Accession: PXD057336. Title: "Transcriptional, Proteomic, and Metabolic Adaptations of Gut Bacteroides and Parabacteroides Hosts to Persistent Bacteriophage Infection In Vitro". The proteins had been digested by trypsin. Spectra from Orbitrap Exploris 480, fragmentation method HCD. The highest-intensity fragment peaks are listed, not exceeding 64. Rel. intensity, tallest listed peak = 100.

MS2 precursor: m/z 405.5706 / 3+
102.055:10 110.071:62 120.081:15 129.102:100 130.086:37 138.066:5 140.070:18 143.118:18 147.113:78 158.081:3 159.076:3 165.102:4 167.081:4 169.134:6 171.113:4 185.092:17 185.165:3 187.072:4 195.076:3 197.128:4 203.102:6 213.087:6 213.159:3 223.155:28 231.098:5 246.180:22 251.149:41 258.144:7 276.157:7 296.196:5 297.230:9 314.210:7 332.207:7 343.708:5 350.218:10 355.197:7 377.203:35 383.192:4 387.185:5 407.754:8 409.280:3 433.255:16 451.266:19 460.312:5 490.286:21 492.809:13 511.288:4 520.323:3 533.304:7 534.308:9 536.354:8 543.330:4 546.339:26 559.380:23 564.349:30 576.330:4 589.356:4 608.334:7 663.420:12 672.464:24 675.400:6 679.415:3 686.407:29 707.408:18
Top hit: ETGLKPVITEK
Reliability: almost certain
PTMs: none | Formula: C54H95N13O18 | Monoisotopic mass: 1213.6918 Da | Matched intensity: 44% | Backbone bonds with an ion: 9 of 10 | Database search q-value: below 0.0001 | Observed mass: 1213.690 Da | Order not fixed by the main ion series: G3-L4
Peak labels: 102.055 [a1] | 129.102 [y1-H2O] | 130.086 [y1-NH3] | 147.113 [y1] | 203.102 [a2] | 213.087 [b2-H2O] | 231.098 [b2] | 258.144 [y2-H2O] | 276.157 [y2] | 343.708 [y6++] | 377.203 [y3] | 383.192 [b4-H2O] | 407.754 [y7++] | 490.286 [y4] | 492.809 [y9++] | 511.288 [b5-H2O] | 543.330 [y10++] | 589.356 [y5] | 608.334 [b6-H2O] | 686.407 [y6] | 707.408 [b7-H2O]
Likely co-fragmented peptide: HLVTIVK/2 at m/z 405.27, with 246.180 [y2] | 251.149 [b2] | 350.218 [b3] | 451.266 [b4] | 460.312 [y4] | 559.380 [y5] | 564.349 [b5] | 663.420 [b6] | 672.464 [y6]